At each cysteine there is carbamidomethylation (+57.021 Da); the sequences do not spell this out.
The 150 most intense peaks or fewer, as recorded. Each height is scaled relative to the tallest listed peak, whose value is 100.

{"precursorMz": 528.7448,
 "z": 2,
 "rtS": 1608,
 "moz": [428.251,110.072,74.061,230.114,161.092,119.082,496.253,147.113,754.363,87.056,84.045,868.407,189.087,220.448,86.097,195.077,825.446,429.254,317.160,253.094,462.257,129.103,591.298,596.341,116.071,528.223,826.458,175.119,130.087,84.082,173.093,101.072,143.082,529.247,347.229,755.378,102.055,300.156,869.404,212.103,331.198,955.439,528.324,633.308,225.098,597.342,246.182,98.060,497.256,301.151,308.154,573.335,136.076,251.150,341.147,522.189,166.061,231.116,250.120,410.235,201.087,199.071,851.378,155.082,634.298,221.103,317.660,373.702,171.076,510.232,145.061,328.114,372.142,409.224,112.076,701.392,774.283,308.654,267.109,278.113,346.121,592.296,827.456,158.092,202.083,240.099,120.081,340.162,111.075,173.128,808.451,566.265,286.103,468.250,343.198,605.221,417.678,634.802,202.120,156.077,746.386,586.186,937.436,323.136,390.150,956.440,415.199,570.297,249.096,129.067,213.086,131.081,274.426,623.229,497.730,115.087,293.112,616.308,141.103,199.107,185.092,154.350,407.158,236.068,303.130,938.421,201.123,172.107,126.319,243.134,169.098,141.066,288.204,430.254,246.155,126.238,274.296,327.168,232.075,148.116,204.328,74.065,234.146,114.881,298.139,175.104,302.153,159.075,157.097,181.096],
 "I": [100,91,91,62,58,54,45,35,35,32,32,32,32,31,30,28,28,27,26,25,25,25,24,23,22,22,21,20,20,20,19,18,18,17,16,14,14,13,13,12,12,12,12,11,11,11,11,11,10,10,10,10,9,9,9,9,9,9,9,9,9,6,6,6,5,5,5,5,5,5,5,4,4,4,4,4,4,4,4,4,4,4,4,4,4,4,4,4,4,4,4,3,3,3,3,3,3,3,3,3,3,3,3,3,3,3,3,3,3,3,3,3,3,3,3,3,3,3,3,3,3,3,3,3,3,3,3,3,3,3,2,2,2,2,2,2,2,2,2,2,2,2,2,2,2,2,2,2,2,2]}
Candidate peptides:
1) TSNYEDTVK	almost certain
Chemical formula: C44H69N11O19; Calculated mass: 1055.4771 Da; Mass error: -2.0 ppm; Backbone bonds with an ion: 8 of 8; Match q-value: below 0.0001; Precursor neutral mass: 1055.475 Da
Assigned peaks: 74.061: a1, 84.045: Imm-E-H2O, 84.082: Imm-K-NH3, 87.056: Imm-N, 102.055: Imm-E, 129.103: y1-H2O, 130.087: y1-NH3, 136.076: Imm-Y, 147.113: y1, 148.116: y1 isotope, 161.092: a2, 171.076: b2-H2O, 189.087: b2, 246.182: y2, 286.103: b3-NH3, 303.130: b3, 347.229: y3, 407.158: internal NYE, 462.257: y4, 591.298: y5, 754.363: y6, 851.378: y7-NH3, 868.407: y7, 869.404: y7 isotope, 937.436: y8-H2O, 955.439: y8, 956.440: y8 isotope

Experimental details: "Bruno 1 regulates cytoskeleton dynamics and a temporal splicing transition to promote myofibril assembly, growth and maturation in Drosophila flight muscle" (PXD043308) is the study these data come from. Sampled organism(s): Drosophila melanogaster. The sample: material: flight muscle. Digestion was done with trypsin. Instrument: Q Exactive HF; fragmentation: HCD.